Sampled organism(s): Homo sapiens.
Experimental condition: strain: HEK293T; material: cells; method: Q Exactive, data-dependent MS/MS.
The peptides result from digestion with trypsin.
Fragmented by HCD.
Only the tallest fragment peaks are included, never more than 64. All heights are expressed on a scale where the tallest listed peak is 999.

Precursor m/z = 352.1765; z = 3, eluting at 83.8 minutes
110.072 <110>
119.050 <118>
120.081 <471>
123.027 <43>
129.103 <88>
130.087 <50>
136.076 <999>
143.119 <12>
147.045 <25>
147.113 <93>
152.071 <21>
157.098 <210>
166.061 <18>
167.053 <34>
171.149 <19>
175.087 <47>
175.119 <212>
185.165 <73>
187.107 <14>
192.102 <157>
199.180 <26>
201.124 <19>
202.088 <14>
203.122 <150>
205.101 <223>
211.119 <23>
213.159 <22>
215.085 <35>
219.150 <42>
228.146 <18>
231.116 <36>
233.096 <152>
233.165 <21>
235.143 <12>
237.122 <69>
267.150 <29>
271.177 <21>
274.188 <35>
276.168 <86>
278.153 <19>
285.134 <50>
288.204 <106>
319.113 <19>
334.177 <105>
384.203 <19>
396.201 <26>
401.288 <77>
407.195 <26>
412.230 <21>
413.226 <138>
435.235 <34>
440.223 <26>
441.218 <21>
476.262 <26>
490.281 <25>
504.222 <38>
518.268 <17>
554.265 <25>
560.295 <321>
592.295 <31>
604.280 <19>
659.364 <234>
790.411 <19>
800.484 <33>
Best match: YTMVFHTR
ID confidence: secure
PTMs: none | Chemical formula: C48H71N13O12S | Calculated mass: 1053.5066 Da | Matched intensity: 63% | Protein: Beta-1,4-galactosyltransferase 4 (B4GALT4, O60513) | Protein positions: 284-291 | Organism: Homo sapiens | Measured neutral mass: 1053.508 Da | Residues the ladder does not order: Y1-T2
Fragment matches: Imm-H at 110.072 | Imm-F at 120.081 | Imm-Y at 136.076 | y1 at 175.119 | internal MV-CO at 203.122 | internal TM-CO at 205.101 | internal TM-H2O at 215.085 | internal MV at 231.116 | internal TM at 233.096 | a2 at 237.122 | y2 at 276.168 | internal FH at 285.134 | internal VFH at 384.203 | y3-NH3 at 396.201 | y3 at 413.226 | y4 at 560.295 | y5 at 659.364 | y6 at 790.411